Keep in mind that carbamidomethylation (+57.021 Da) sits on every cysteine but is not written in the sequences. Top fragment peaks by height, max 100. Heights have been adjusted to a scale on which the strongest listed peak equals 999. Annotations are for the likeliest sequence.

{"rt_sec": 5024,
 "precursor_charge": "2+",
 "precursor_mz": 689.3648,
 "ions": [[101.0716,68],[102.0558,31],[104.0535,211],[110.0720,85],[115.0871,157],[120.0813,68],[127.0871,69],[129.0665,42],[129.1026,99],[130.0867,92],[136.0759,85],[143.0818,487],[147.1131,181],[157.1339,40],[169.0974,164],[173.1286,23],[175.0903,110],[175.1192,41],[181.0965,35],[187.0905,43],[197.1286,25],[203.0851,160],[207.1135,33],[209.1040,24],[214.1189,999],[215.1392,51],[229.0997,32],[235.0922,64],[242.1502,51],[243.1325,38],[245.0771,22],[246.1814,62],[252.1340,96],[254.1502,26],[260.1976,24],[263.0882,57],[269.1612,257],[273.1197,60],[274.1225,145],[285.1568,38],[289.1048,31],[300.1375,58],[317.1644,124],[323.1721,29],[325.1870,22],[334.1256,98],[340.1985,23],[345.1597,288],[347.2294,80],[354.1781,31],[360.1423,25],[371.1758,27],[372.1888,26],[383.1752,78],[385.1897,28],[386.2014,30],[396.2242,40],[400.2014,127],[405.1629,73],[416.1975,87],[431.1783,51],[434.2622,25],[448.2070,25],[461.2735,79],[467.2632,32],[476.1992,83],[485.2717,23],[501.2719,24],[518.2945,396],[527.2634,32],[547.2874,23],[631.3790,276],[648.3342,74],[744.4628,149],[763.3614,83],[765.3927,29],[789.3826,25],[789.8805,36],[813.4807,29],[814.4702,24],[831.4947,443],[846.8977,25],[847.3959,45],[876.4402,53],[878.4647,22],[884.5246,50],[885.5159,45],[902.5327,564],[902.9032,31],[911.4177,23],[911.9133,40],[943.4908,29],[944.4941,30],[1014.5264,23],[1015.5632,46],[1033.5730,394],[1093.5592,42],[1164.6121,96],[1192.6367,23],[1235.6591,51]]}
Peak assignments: 104.05 = Imm-M | 115.09 = a2 | 129.10 = y1-H2O | 130.09 = y1-NH3 | 143.08 = b2 | 147.11 = y1 | 175.09 = int AM-CO | 203.09 = int AM | 214.12 = b3 | 235.09 = int MM-CO | 246.18 = y2 | 263.09 = int MM | 273.12 = int GNT | 274.12 = int AAM | 285.16 = int LGN | 317.16 = a4 | 334.13 = int AMM | 345.16 = b4 | 347.23 = y3 | 372.19 = int GNTV | 386.20 = int LGNT | 405.16 = int AAMM | 448.21 = a5 | 461.27 = y4 | 476.20 = b5 | 501.27 = y5-NH3 | 518.29 = y5 | 631.38 = y6 | 744.46 = y7 | 813.48 = y8-H2O | 814.47 = y8-NH3 | 831.49 = y8 | 884.52 = y9-H2O | 902.53 = y9 | 1015.56 = y10-H2O | 1033.57 = y10 | 1164.61 = y11 | 1235.66 = y12
Putative peptide: AAAMMASLLGNTVK
Reliability: secure
PTMs: none
Bonds covered: 12 of 13
Protein match: Uncharacterized protein (Pden_2758, A1B5P8)
Order taken from the database: none
Probably co-isolated: GSEIGAHILSGAVLDTSGLDR (3+, m/z 690.03): 175.12 = y1 | 547.29 = y5 | 648.33 = y6 | 763.36 = y7 | 765.39 = b8 | 876.44 = y8 | 1093.56 = b12 | 1192.64 = b13

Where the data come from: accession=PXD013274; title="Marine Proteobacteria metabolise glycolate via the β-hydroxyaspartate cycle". Source organism: Paracoccus denitrificans PD1222. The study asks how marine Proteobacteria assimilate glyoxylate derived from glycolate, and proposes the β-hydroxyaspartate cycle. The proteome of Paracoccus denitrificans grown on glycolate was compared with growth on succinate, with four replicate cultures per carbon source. Sample conditions: strain: PD1222; material: cells; time: mid-exponential phase; extract: SDS lysate, tryptic peptides (SP3). Protease for the digest: trypsin. MS instrument: Q Exactive.